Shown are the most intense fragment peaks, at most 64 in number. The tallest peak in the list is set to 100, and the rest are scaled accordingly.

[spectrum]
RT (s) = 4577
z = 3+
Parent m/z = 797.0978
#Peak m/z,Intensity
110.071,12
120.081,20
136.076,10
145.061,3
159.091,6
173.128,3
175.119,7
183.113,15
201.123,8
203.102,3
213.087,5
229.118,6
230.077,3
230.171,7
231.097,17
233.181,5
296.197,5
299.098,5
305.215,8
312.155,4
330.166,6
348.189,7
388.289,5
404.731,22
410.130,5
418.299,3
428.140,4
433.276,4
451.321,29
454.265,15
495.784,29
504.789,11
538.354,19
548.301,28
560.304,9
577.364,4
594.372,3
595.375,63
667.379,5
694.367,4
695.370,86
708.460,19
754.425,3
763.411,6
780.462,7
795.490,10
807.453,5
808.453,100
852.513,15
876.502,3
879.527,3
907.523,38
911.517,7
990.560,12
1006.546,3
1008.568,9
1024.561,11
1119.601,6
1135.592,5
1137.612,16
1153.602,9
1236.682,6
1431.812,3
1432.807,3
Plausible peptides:
* [TMTpro]-GADFLVTEVEN[Deamidated]GGSLGSK[TMTpro] - 98%
Modifications: a TMTpro tag on the N-terminus, deamidation on N11 and a TMTpro tag on K18
Precursor mass error: +1.9 ppm
Backbone bonds with an ion: 15 of 17
Protein match: Pyruvate kinase PKM (PKM, P14618)
Position in protein: 189-206
Measured neutral mass: 2388.272 Da
Order not shown by the fragments: G1-A2, N11-G12
Peak labels: 120.081 = F immonium, 145.061 = internal GS, 173.128 = internal VT-CO, 183.113 = internal VT-H2O, 201.123 = internal VT, 203.102 = internal TE-CO, 213.087 = internal TE-H2O, 229.118 = internal EV, 230.077 = internal N[Deamidated]GG, 231.097 = internal TE, 305.215 = whole tag, 312.155 = internal VTE-H2O, 330.166 = internal VTE, 433.276 = b2+, 451.321 = y1+, 538.354 = y2+, 548.301 = b3+, 577.364 = y3-H2O+, 595.375 = y3+, 667.379 = a4+, 695.370 = b4+, 708.460 = y4+, 780.462 = a5+, 795.490 = y5+, 808.453 = b5+, 852.513 = y6+, 879.527 = a6+, 907.523 = b6+, 990.560 = b7-H2O+, 1006.546 = y8-H2O+, 1008.568 = b7+, 1024.561 = y8+, 1119.601 = b8-H2O+, 1135.592 = y9-H2O+, 1137.612 = b8+, 1153.602 = y9+, 1236.682 = b9+

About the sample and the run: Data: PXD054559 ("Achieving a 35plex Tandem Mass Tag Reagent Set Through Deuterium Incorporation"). Organism: Homo sapiens. The sample: material: cells. Digestion was done with trypsin. MS/MS fragmentation: HCD.